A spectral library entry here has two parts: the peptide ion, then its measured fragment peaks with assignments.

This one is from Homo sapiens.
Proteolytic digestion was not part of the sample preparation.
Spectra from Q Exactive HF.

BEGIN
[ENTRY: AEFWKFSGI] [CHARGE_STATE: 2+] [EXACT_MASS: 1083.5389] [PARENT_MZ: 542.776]
| m/z | height | Ion |
| :--- | :--- | :--- |
| 102.06 | 0.09 | immonium E |
| 120.08 | 0.40 | immonium F |
| 129.10 | 0.42 |  |
| 132.10 | 0.20 | y1 |
| 136.08 | 0.07 |  |
| 155.08 | 0.07 |  |
| 159.08 | 0.12 |  |
| 173.09 | 0.43 | a2 |
| 178.15 | 0.08 |  |
| 187.07 | 0.18 |  |
| 187.14 | 0.15 |  |
| 189.12 | 0.08 | y2 |
| 201.09 | 0.42 | b2 |
| 215.14 | 0.21 |  |
| 243.13 | 0.47 |  |
| 306.16 | 0.09 | int(FW-CO) |
| 334.16 | 0.13 | int(FW) |
| 342.20 | 0.10 |  |
| 348.16 | 0.08 | b3 |
| 462.25 | 0.12 | int(FWK) |
| 482.31 | 0.58 |  |
| 520.24 | 0.07 |  |
| 536.31 | 0.08 |  |
| 551.32 | 0.48 | y5 |
| 595.39 | 0.28 |  |
| 609.32 | 0.17 | int(FWKF) |
| 683.38 | 0.11 |  |
| 696.35 | 0.08 |  |
| 737.40 | 0.63 | y6 |
| 742.46 | 0.57 |  |
| 753.37 | 0.08 |  |
| 766.38 | 0.07 |  |
| 798.41 | 0.19 |  |
| 805.38 | 0.09 |  |
| 841.53 | 0.53 |  |
| 869.47 | 0.10 |  |
| 884.47 | 1.00 | y7 |
| 897.48 | 0.15 |  |
| 953.45 | 0.13 | b8 |
| 970.58 | 0.12 |  |
END
Certainty: 99%